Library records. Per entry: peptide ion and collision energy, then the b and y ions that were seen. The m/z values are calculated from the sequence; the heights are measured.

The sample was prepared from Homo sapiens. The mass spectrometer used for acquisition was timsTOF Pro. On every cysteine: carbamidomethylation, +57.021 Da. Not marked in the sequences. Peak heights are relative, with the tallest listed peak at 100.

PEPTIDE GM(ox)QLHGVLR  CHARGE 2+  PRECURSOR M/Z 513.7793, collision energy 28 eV
MZ:333.123, rel_int:100.0, ion:b3+
MZ:387.271, rel_int:58.2, ion:y3+
MZ:444.293, rel_int:78.2, ion:y4+
MZ:446.207, rel_int:63.6, ion:b4+
MZ:581.352, rel_int:65.5, ion:y5+
MZ:583.266, rel_int:53.6, ion:b5+
MZ:694.436, rel_int:74.6, ion:y6+
MZ:822.494, rel_int:41.8, ion:y7+
MZ:852.440, rel_int:80.9, ion:b8+

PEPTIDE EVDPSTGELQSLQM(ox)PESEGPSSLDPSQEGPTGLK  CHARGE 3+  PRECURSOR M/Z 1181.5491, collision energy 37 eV
MZ:572.340, rel_int:20.0, ion:y6+
MZ:756.881, rel_int:36.0, ion:y15++
MZ:815.342, rel_int:37.3, ion:b8+
MZ:829.441, rel_int:56.7, ion:y8+
MZ:928.426, rel_int:43.3, ion:b9+
MZ:1006.476, rel_int:70.0, ion:y20++
MZ:1013.526, rel_int:34.0, ion:y10+
MZ:1056.484, rel_int:44.0, ion:b10+
MZ:1079.994, rel_int:49.3, ion:y21++
MZ:1128.553, rel_int:30.7, ion:y11+
MZ:1143.516, rel_int:100.0, ion:b11+
MZ:1256.600, rel_int:36.0, ion:b12+
MZ:1328.669, rel_int:45.3, ion:y13+

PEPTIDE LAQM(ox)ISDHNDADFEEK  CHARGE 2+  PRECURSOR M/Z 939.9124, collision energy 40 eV
MZ:276.155, rel_int:47.4, ion:y2+
MZ:552.266, rel_int:71.6, ion:y4+
MZ:573.307, rel_int:98.9, ion:b5+
MZ:660.339, rel_int:54.7, ion:b6+
MZ:667.293, rel_int:67.4, ion:y5+
MZ:738.330, rel_int:62.1, ion:y6+
MZ:775.365, rel_int:87.4, ion:b7+
MZ:853.357, rel_int:100.0, ion:y7+
MZ:1104.459, rel_int:23.2, ion:y9+

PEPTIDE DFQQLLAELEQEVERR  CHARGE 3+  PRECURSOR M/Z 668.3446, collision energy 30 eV
MZ:391.161, rel_int:13.1, ion:b3+
MZ:519.220, rel_int:30.6, ion:b4+
MZ:629.823, rel_int:5.6, ion:y10++
MZ:686.365, rel_int:100.0, ion:y11++
MZ:806.936, rel_int:46.2, ion:y13++
MZ:870.966, rel_int:52.5, ion:y14++
MZ:945.468, rel_int:38.1, ion:b8+

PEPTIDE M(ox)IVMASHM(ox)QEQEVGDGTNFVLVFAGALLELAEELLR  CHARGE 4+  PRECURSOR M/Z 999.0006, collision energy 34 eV
MZ:261.127, rel_int:65.3, ion:b2+
MZ:288.203, rel_int:67.4, ion:y2+
MZ:360.195, rel_int:100.0, ion:b3+
MZ:401.287, rel_int:58.3, ion:y3+
MZ:530.330, rel_int:42.4, ion:y4+
MZ:562.273, rel_int:40.3, ion:b5+
MZ:659.372, rel_int:34.7, ion:y5+
MZ:724.304, rel_int:62.5, ion:b12++
MZ:730.409, rel_int:84.7, ion:y6+
MZ:773.839, rel_int:52.8, ion:b13++
MZ:786.364, rel_int:9.7, ion:b7+
MZ:802.349, rel_int:41.0, ion:b14++
MZ:843.493, rel_int:34.0, ion:y7+
MZ:859.863, rel_int:86.1, ion:b15++
MZ:933.399, rel_int:62.5, ion:b8+
MZ:972.536, rel_int:79.9, ion:y8+
MZ:1069.453, rel_int:6.9, ion:b19++
MZ:1085.620, rel_int:78.5, ion:y9+
MZ:1118.987, rel_int:53.5, ion:b20++
MZ:1198.704, rel_int:68.8, ion:y10+
MZ:1225.063, rel_int:51.4, ion:b22++
MZ:1269.741, rel_int:16.0, ion:y11+
MZ:1326.763, rel_int:15.3, ion:y12+
MZ:1334.116, rel_int:42.4, ion:b24++

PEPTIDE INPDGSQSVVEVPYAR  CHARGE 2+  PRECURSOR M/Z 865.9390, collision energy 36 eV
MZ:228.134, rel_int:31.0, ion:b2+
MZ:409.219, rel_int:35.8, ion:y3+
MZ:440.214, rel_int:25.2, ion:b4+
MZ:497.235, rel_int:20.4, ion:b5+
MZ:506.272, rel_int:100.0, ion:y4+
MZ:584.267, rel_int:28.1, ion:b6+
MZ:605.341, rel_int:32.4, ion:y5+
MZ:712.326, rel_int:43.8, ion:b7+
MZ:734.383, rel_int:60.4, ion:y6+
MZ:799.358, rel_int:6.7, ion:b8+
MZ:833.452, rel_int:36.5, ion:y7+
MZ:898.427, rel_int:33.6, ion:b9+
MZ:932.520, rel_int:10.8, ion:y8+
MZ:997.495, rel_int:24.5, ion:b10+
MZ:1019.552, rel_int:21.4, ion:y9+
MZ:1126.537, rel_int:15.6, ion:b11+
MZ:1147.611, rel_int:13.2, ion:y10+
MZ:1225.606, rel_int:37.3, ion:b12+
MZ:1234.643, rel_int:12.7, ion:y11+
MZ:1291.664, rel_int:7.7, ion:y12+
MZ:1406.691, rel_int:11.5, ion:y13+
MZ:1503.744, rel_int:18.8, ion:y14+

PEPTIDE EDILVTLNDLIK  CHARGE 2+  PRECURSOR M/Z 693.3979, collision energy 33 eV
MZ:245.077, rel_int:46.7, ion:b2+
MZ:358.161, rel_int:65.6, ion:b3+
MZ:373.281, rel_int:77.4, ion:y3+
MZ:471.245, rel_int:62.7, ion:b4+
MZ:570.313, rel_int:31.6, ion:b5+
MZ:602.351, rel_int:18.8, ion:y5+
MZ:671.361, rel_int:30.7, ion:b6+
MZ:715.435, rel_int:32.0, ion:y6+
MZ:816.483, rel_int:100.0, ion:y7+
MZ:915.551, rel_int:66.4, ion:y8+
MZ:1028.635, rel_int:75.0, ion:y9+

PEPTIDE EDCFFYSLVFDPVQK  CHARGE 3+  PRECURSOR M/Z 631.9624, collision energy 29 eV
MZ:367.198, rel_int:21.1, ion:y6++
MZ:405.107, rel_int:44.7, ion:b3+
MZ:471.293, rel_int:100.0, ion:y4+
MZ:552.176, rel_int:29.8, ion:b4+
MZ:586.320, rel_int:50.4, ion:y5+
MZ:733.388, rel_int:40.8, ion:y6+
MZ:832.456, rel_int:31.2, ion:y7+
MZ:945.540, rel_int:20.2, ion:y8+
MZ:1032.572, rel_int:32.0, ion:y9+

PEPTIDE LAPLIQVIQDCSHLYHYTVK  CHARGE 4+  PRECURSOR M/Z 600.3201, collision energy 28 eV
MZ:347.229, rel_int:90.8, ion:y3+
MZ:395.265, rel_int:69.2, ion:b4+
MZ:508.349, rel_int:87.5, ion:b5+
MZ:510.292, rel_int:45.8, ion:y4+
MZ:530.782, rel_int:87.5, ion:y8++
MZ:574.298, rel_int:100.0, ion:y9++
MZ:636.408, rel_int:52.5, ion:b6+
MZ:647.351, rel_int:80.8, ion:y5+
MZ:654.314, rel_int:58.3, ion:y10++
MZ:711.827, rel_int:84.1, ion:y11++
MZ:735.476, rel_int:39.1, ion:b7+
MZ:775.856, rel_int:71.6, ion:y12++
MZ:810.414, rel_int:63.3, ion:y6+
MZ:832.398, rel_int:70.0, ion:y13++
MZ:881.933, rel_int:45.0, ion:y14++
MZ:923.499, rel_int:25.0, ion:y7+
MZ:945.962, rel_int:68.3, ion:y15++
MZ:1422.647, rel_int:22.5, ion:y11+

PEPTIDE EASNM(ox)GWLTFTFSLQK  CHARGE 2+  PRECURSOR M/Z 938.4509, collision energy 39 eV
MZ:475.287, rel_int:72.5, ion:y4+
MZ:549.197, rel_int:57.5, ion:b5+
MZ:622.356, rel_int:24.2, ion:y5+
MZ:723.404, rel_int:77.5, ion:y6+
MZ:792.298, rel_int:19.2, ion:b7+
MZ:870.472, rel_int:55.8, ion:y7+
MZ:971.520, rel_int:100.0, ion:y8+
MZ:1084.604, rel_int:27.5, ion:y9+

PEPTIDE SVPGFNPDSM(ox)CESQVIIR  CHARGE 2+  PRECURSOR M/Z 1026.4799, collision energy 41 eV
MZ:488.250, rel_int:52.5, ion:b5+
MZ:602.293, rel_int:65.8, ion:b6+
MZ:628.414, rel_int:16.7, ion:y5+
MZ:715.446, rel_int:44.2, ion:y6+
MZ:844.489, rel_int:28.3, ion:y7+
MZ:1048.440, rel_int:100.0, ion:b10+

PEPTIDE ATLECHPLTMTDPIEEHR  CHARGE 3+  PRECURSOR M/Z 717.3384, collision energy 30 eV
MZ:312.178, rel_int:50.3, ion:y2+
MZ:390.704, rel_int:69.7, ion:y6++
MZ:405.184, rel_int:80.7, ion:b7++
MZ:415.219, rel_int:96.5, ion:b4+
MZ:441.220, rel_int:71.7, ion:y3+
MZ:448.217, rel_int:79.3, ion:y7++
MZ:461.726, rel_int:75.2, ion:b8++
MZ:498.741, rel_int:70.4, ion:y8++
MZ:564.261, rel_int:93.1, ion:y9++
MZ:570.263, rel_int:90.3, ion:y4+
MZ:575.249, rel_int:69.7, ion:b5+
MZ:577.770, rel_int:37.9, ion:b10++
MZ:628.294, rel_int:69.7, ion:b11++
MZ:683.347, rel_int:73.8, ion:y5+
MZ:685.808, rel_int:89.0, ion:b12++
MZ:712.308, rel_int:35.9, ion:b6+
MZ:734.334, rel_int:46.9, ion:b13++
MZ:780.400, rel_int:100.0, ion:y6+
MZ:788.383, rel_int:46.9, ion:y13++
MZ:855.397, rel_int:85.5, ion:b15++
MZ:868.398, rel_int:55.2, ion:y14++
MZ:895.427, rel_int:36.5, ion:y7+
MZ:922.445, rel_int:15.9, ion:b8+
MZ:932.919, rel_int:79.3, ion:y15++
MZ:988.448, rel_int:66.9, ion:b17++
MZ:989.461, rel_int:36.5, ion:y16++
MZ:996.474, rel_int:55.2, ion:y8+
MZ:1023.493, rel_int:57.2, ion:b9+
MZ:1039.985, rel_int:44.8, ion:y17++
MZ:1370.608, rel_int:66.9, ion:b12+

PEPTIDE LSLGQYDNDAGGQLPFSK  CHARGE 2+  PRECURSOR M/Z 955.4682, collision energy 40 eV
MZ:478.266, rel_int:100.0, ion:y4+
MZ:499.287, rel_int:46.7, ion:b5+
MZ:591.350, rel_int:48.9, ion:y5+
MZ:776.430, rel_int:94.1, ion:y7+
MZ:904.489, rel_int:65.2, ion:y9+
MZ:1432.670, rel_int:68.9, ion:b14+

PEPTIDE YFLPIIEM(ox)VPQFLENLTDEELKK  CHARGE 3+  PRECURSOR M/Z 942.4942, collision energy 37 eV
MZ:311.139, rel_int:36.4, ion:b2+
MZ:424.223, rel_int:77.5, ion:b3+
MZ:634.360, rel_int:57.4, ion:b5+
MZ:646.377, rel_int:65.1, ion:y5+
MZ:852.446, rel_int:72.1, ion:y14++
MZ:862.452, rel_int:9.3, ion:y7+
MZ:1040.019, rel_int:100.0, ion:y17++
MZ:1096.561, rel_int:68.2, ion:y18++
MZ:1201.630, rel_int:63.6, ion:y20++